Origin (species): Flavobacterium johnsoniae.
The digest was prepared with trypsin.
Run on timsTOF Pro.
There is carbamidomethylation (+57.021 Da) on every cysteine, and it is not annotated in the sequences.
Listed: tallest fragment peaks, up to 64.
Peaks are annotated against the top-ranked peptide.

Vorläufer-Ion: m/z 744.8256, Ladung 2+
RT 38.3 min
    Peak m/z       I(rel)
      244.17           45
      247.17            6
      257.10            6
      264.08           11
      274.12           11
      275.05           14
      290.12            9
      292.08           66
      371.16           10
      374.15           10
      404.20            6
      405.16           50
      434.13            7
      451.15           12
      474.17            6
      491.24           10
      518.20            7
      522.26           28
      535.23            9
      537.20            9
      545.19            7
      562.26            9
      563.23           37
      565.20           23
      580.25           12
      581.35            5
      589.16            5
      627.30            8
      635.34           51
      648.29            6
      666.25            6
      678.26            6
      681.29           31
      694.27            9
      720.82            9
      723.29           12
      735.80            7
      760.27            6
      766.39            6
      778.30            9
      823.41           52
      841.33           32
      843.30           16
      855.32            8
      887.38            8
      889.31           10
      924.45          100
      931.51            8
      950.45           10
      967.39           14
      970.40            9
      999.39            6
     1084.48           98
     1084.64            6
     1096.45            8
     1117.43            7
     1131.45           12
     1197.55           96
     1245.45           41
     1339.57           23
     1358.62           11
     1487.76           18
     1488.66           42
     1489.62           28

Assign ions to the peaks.
m/z 244.17: y2
m/z 264.08: a2
m/z 274.12: internal-CL
m/z 290.12: internal-TGM
m/z 292.08: b2
m/z 405.16: b3
m/z 522.26: y4
m/z 565.20: b4
m/z 635.34: y5
m/z 666.25: b5
m/z 735.80: precursor-H2O^2
m/z 766.39: y6
m/z 823.41: y7
m/z 924.45: y8
m/z 967.39: b8
m/z 1084.48: y9
m/z 1197.55: y10
m/z 1245.45: b10
m/z 1339.57: y11-H2O

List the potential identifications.
1. MCLCTGMLYDPK [99%]